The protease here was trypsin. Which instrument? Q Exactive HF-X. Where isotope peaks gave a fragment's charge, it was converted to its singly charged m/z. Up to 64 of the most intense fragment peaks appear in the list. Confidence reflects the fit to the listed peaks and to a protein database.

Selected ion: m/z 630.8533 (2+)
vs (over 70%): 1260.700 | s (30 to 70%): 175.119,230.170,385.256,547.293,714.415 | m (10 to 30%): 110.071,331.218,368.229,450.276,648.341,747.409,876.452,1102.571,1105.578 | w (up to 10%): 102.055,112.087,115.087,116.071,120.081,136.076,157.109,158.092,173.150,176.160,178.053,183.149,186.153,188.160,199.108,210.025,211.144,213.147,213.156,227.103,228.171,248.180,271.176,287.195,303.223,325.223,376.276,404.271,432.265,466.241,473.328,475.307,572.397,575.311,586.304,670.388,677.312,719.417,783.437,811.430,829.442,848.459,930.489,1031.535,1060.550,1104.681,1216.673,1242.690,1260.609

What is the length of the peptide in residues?
Length: 9 residues.

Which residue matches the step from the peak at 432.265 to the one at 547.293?
The match is asparagine (N) with deamidation: gap 115.028, residue mass 115.027.

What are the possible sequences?
(tmt)-TTN(deam)TVEPLR - 0.99

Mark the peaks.
y1 at 175.119, y3 at 385.256, y6 at 714.415, y7 at 829.442, y8 at 930.489, b1 at 331.218, b2 at 432.265, b3 at 547.293, b4 at 648.341, b5 at 747.409, b6 at 876.452, y1-H2O at 157.109, y1-NH3 at 158.092, y2-NH3 at 271.176, y3-NH3 at 368.229, y7-H2O at 811.430, a1 at 303.223, a2 at 404.271, a5 at 719.417, a6 at 848.459, p at 1260.700, internal-PL-CO at 183.149, internal-EP-CO at 199.108, internal-PL at 211.144, internal-EP at 227.103, Imm-E at 102.055, Imm-R-NH3 at 112.087, intact tag at 230.170